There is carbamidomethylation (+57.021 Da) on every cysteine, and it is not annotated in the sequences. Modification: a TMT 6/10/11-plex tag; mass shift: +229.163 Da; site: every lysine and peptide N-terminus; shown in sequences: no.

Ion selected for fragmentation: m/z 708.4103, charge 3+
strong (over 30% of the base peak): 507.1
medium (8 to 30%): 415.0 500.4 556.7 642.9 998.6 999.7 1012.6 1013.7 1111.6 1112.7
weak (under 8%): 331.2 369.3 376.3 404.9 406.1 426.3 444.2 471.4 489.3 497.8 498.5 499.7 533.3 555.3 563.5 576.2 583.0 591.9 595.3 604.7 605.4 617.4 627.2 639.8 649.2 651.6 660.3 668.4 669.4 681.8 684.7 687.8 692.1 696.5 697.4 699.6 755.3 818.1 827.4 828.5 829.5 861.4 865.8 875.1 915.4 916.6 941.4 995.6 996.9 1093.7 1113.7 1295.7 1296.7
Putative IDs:
* PVEISADGLPSPNQLK (confidence 99%)
Mods: only the fixed ones
Theoretical neutral mass: 2122.2040 Da
Mass error: +2.4 ppm
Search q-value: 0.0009
Order not shown by the fragments: P1-I4, A6-D7, P10-S11, P12-N13
Fragment matches: [(376.3, "y1"), (415.0, "y5++"), (489.3, "y2"), (499.7, "b8++"), (507.1, "y7++"), (556.7, "b9++"), (591.9, "y9++"), (617.4, "y3"), (668.4, "b4"), (684.7, "y11++"), (828.5, "y5"), (829.5, "y5 M+1"), (998.6, "b8"), (1012.6, "y7"), (1111.6, "b9"), (1295.7, "b11")]

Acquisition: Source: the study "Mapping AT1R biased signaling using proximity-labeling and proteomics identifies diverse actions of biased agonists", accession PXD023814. The sample comes from Homo sapiens. Recorded for this sample: material: cells (streptavidin-enriched proximity-labeled proteins); genotype: doxycycline-inducible AT1R-APEX overexpression; extract: biotin-streptavidin enrichment; method: TMT multiplexed labeling, Orbitrap. Protease for the digest: trypsin. Fragmentation: CID. MS2 resolution: low (0.5 m/z tolerance).